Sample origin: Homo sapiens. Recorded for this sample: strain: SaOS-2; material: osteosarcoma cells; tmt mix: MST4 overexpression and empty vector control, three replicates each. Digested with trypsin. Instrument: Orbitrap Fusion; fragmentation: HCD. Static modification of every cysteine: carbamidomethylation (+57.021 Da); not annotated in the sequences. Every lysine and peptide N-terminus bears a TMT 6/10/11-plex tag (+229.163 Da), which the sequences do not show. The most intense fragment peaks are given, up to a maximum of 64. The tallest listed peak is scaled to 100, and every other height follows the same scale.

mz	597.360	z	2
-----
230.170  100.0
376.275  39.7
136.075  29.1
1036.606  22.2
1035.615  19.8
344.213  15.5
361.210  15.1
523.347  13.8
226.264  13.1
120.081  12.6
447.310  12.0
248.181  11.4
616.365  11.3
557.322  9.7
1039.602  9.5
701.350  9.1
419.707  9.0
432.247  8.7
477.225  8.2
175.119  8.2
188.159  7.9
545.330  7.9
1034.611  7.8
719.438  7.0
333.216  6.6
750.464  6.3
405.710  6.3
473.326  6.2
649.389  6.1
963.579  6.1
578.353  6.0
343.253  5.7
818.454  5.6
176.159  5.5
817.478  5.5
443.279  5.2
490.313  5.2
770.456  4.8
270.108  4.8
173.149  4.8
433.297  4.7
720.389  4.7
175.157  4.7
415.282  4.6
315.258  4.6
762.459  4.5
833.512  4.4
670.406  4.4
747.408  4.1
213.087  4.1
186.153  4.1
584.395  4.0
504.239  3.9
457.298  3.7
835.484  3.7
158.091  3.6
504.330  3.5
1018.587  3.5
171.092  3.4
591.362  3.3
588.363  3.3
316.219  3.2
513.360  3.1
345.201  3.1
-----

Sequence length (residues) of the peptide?
Its length is 7 residues.

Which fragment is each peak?
376.28,y1
447.31,y2
578.35,y3
649.39,y4
833.51,y6
361.21,b1
432.25,b2
545.33,b3
616.37,b4
747.41,b5
818.45,b6
333.22,a1
230.17,tag ion

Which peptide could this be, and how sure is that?
MAIAMAK [highly likely]; else MALAMAK [less likely]
The sequence fits with Ile and with Leu.